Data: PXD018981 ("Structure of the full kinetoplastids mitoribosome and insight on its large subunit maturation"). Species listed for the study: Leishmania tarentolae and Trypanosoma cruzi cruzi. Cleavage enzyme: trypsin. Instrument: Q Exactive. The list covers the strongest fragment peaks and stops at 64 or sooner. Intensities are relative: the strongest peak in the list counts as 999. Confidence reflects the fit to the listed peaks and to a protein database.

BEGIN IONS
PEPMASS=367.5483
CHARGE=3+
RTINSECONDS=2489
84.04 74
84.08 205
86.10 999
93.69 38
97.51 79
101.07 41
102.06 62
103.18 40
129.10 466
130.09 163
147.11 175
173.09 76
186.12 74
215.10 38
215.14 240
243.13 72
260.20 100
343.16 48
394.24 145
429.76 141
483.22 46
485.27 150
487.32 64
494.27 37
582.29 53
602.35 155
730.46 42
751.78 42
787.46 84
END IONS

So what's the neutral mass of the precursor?
The calculation (m/z − 1.00728) × 3 returns 1099.623 Da.

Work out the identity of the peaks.
mz,ion
147.11,y1
260.20,y2
487.32,y4
602.35,y5
787.46,y7
394.24,y7^2+
429.76,y8^2+
494.27,y9^2+
243.13,b2
129.10,y1-H2O
130.09,y1-NH3
485.27,y9-H2O^2+
215.14,a2
186.12,GK internal
215.10,DV internal
343.16,DVQ internal
84.04,immonium E-H2O
84.08,immonium K-NH3
86.10,immonium L/I
101.07,immonium Q
102.06,immonium E

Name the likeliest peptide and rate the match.
LEAGKDVQLK
Chance of being right: 0.99

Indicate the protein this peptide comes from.
Putative ribosomal protein L2 (C3747_31g178, A0A2V2X2X6, Trypanosoma cruzi), residues 84 to 93; the same sequence is also encoded elsewhere (other genes: 2).